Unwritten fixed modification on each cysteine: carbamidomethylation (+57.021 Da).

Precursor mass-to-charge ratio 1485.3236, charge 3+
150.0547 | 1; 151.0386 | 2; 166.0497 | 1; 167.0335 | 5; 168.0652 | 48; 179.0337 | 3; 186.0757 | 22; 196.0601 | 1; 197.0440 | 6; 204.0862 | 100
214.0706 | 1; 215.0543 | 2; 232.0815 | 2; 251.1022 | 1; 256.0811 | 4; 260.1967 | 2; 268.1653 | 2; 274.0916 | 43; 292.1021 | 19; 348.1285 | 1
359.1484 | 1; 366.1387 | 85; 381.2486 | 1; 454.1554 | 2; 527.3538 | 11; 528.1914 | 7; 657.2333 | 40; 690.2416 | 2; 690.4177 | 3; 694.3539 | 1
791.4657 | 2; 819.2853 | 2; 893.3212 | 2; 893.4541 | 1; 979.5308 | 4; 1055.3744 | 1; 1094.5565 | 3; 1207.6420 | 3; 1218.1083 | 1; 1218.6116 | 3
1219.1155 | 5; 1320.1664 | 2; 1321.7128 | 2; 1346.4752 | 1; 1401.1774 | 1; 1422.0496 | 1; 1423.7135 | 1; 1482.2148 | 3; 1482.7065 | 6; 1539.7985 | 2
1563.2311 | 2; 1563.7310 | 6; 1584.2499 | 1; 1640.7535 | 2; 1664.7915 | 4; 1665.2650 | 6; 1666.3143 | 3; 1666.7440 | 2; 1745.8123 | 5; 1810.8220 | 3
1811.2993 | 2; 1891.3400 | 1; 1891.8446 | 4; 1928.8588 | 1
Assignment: unknown

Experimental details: The proteins were cleaved with trypsin. Frag. method: HCD.